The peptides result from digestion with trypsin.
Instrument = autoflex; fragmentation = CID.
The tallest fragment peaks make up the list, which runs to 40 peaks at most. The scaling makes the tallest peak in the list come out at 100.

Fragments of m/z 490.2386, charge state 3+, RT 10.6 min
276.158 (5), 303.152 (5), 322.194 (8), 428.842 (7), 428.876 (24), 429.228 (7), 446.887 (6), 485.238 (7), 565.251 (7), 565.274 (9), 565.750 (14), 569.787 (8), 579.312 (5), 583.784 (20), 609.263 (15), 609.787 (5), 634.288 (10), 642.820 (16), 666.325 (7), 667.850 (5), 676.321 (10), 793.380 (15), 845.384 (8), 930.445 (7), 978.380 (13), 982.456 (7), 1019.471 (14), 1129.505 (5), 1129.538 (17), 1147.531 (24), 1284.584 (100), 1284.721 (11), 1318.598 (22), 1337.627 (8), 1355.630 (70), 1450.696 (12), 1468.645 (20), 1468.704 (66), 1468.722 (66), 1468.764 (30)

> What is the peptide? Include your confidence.
IAHQEVDHVHFH
Posterior probability: 99%
Close rivals: none

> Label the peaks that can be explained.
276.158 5 unassigned
303.152 5 unassigned
322.194 8 b3
428.842 7 unassigned
428.876 24 unassigned
429.228 7 unassigned
446.887 6 unassigned
485.238 7 unassigned
565.251 7 y9-H2O 2+
565.274 9 unassigned
565.750 14 y9-NH3 2+
569.787 8 unassigned
579.312 5 unassigned
583.784 20 b10 2+
609.263 15 unassigned
609.787 5 unassigned
634.288 10 y10-NH3 2+
642.820 16 unassigned
666.325 7 unassigned
667.850 5 unassigned
676.321 10 y5
793.380 15 b7
845.384 8 unassigned
930.445 7 b8
978.380 13 unassigned
982.456 7 unassigned
1019.471 14 y8
1129.505 5 y9-H2O
1129.538 17 unassigned
1147.531 24 y9
1284.584 100 y10
1284.721 11 unassigned
1318.598 22 unassigned
1337.627 8 y11-H2O
1355.630 70 y11
1450.696 12 unassigned
1468.645 20 unassigned
1468.704 66 precursor
1468.722 66 unassigned
1468.764 30 unassigned